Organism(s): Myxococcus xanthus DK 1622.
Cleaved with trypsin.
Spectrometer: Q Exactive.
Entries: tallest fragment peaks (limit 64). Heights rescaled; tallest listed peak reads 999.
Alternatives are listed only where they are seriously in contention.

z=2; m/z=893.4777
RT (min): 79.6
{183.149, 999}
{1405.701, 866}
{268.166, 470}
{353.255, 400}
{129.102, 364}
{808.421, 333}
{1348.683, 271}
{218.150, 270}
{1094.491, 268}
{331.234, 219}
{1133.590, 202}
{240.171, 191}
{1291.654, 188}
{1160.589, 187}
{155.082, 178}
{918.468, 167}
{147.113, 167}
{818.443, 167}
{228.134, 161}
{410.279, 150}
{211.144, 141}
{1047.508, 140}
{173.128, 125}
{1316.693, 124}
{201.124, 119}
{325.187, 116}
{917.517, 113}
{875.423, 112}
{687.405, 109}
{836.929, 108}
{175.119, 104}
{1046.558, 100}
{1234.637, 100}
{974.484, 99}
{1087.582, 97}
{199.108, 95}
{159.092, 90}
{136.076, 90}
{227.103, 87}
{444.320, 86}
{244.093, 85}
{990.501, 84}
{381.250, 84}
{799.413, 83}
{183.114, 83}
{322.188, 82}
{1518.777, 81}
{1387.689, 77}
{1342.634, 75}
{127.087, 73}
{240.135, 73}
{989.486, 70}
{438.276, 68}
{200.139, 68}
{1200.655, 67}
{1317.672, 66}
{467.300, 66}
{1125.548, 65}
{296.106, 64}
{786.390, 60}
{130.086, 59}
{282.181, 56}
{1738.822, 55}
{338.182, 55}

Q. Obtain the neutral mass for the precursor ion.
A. That works out to 1784.941 Da: (m/z − 1.00728) × 2.

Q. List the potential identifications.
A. LGPIGGGTSEVMNEIIAK [secure, 99%]

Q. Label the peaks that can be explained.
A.
| m/z | ion |
|---|---|
| 183.15 | int PI-CO |
| 1405.70 | y(14) |
| 268.17 | b(3) |
| 353.26 | a(4) |
| 129.10 | y(1)-H2O |
| 808.42 | y(16)++ |
| 1348.68 | y(13) |
| 218.15 | y(2) |
| 331.23 | y(3) |
| 1133.59 | y(10) |
| 240.17 | a(3) |
| 1291.65 | y(12) |
| 155.08 | int GP |
| 147.11 | y(1) |
| 818.44 | y(7) |
| 228.13 | int IGG |
| 410.28 | a(5) |
| 211.14 | int PI |
| 201.12 | y(2)-NH3 |
| 325.19 | int GPIG |
| 917.52 | y(8) |
| 687.41 | y(6) |
| 836.93 | y(17)++ |
| 1046.56 | y(9) |
| 1234.64 | y(11) |
| 444.32 | y(4) |
| 244.09 | int NE |
| 381.25 | b(4) |
| 799.41 | y(16)-H2O++ |
| 1518.78 | y(15) |
| 1387.69 | y(14)-H2O |
| 1342.63 | b(14) |
| 127.09 | int GP-CO |
| 438.28 | b(5) |
| 200.14 | y(2)-H2O |
| 130.09 | y(1)-NH3 |